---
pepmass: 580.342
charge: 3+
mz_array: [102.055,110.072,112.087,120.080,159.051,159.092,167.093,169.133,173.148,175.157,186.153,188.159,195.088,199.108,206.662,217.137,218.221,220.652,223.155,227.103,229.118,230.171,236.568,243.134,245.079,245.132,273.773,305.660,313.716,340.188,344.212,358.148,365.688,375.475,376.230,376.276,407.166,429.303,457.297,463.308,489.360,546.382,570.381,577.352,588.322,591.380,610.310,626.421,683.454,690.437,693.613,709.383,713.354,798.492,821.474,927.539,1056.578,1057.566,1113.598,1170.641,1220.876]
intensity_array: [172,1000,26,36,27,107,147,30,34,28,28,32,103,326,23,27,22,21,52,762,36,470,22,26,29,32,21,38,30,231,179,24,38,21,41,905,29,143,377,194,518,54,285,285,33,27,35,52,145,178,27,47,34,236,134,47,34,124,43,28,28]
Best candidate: (tmt)-NILLDEEGHIK(tmt) (confidence 0.99)
Mods: a TMT 6/10/11-plex tag on the N-terminus and a TMT 6/10/11-plex tag on K11 | Elemental formula: C72[13C]8H133N17[15N]2O23 | Theoretical neutral mass: 1738.0031 Da | Intensity explained: 58% | Bonds covered: 9 of 10 | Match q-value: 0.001 | Neutral mass: 1738.004 Da | Peptide ends: one end was not made by the enzyme | Residues the ladder does not order: L4-D5
Fragment ions:
110.072 H immonium
376.276 y1
489.360 y2
230.171 cleaved tag
457.297 b2
570.381 b3
798.492 b5
344.212 b1
102.055 E immonium
167.093 int. GH-28
429.303 a2
195.088 int. GH
626.421 y3
927.539 b6
1113.598 b8
229.118 int. LD
1056.578 b7
313.716 y3^2
245.079 int. DE

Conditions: Derived from Homo sapiens. The enzyme used for digestion was trypsin.